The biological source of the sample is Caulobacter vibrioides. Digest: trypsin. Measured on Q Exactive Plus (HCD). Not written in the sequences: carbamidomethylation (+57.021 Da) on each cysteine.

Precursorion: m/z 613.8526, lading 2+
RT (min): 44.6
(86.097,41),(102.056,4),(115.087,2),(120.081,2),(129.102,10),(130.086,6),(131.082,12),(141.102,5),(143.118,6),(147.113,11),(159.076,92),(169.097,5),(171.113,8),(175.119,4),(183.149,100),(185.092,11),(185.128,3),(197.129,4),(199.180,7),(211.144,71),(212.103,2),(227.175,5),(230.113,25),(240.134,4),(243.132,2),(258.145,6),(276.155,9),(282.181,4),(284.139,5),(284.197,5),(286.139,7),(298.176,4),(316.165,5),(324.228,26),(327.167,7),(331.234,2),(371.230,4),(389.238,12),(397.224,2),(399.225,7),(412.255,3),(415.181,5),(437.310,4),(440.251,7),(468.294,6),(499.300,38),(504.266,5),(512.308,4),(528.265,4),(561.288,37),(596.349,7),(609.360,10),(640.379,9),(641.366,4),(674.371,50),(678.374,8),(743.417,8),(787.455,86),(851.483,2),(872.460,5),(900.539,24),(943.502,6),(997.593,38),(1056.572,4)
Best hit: TGAPIIIGDIEK
ID confidence: 99%
Elemental formula: C55H95N13O18 | Calculated monoisotopic mass: 1225.6918 Da | Precursor mass error: -0.9 ppm | Matched intensity: 85% | Backbone bonds with an ion: 10 of 11 | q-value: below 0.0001 | Measured neutral mass: 1225.691 Da | Order taken from the database: T1-G2
Fragment matches:
(86.097,41) [imm(L/I)],(102.056,4) [imm(E)],(115.087,2) [?],(120.081,2) [?],(129.102,10) [y1-H2O],(130.086,6) [y1-NH3],(131.082,12) [a2],(141.102,5) [internal AP-CO],(143.118,6) [?],(147.113,11) [y1],(159.076,92) [b2],(169.097,5) [internal AP],(171.113,8) [?],(175.119,4) [?],(183.149,100) [internal PI-CO],(185.092,11) [?],(185.128,3) [?],(197.129,4) [?],(199.180,7) [internal II-CO],(211.144,71) [internal PI],(212.103,2) [b3-H2O],(227.175,5) [internal II],(230.113,25) [b3],(240.134,4) [?],(243.132,2) [internal IE],(258.145,6) [y2-H2O],(276.155,9) [y2],(282.181,4) [internal API],(284.139,5) [?],(284.197,5) [?],(286.139,7) [internal IGD],(298.176,4) [?],(316.165,5) [?],(324.228,26) [internal PII],(327.167,7) [b4],(331.234,2) [?],(371.230,4) [y3-H2O],(389.238,12) [y3],(397.224,2) [?],(399.225,7) [internal IIGD],(412.255,3) [a5],(415.181,5) [internal GDIE],(437.310,4) [internal PIII],(440.251,7) [b5],(468.294,6) [?],(499.300,38) [y9++],(504.266,5) [y4],(512.308,4) [?],(528.265,4) [?],(561.288,37) [y5],(596.349,7) [?],(609.360,10) [internal PIIIGD],(640.379,9) [?],(641.366,4) [?],(674.371,50) [y6],(678.374,8) [?],(743.417,8) [?],(787.455,86) [y7],(851.483,2) [?],(872.460,5) [?],(900.539,24) [y8],(943.502,6) [?],(997.593,38) [y9],(1056.572,4) [?]
Likely co-fragmented peptide: AVLAEFGAPVPR, charge 2, m/z 613.85; its peaks: b2 171.113, y1 175.119, b3 284.197, y4 468.294, y6 596.349, y7 743.417, y8 872.460, y9 943.502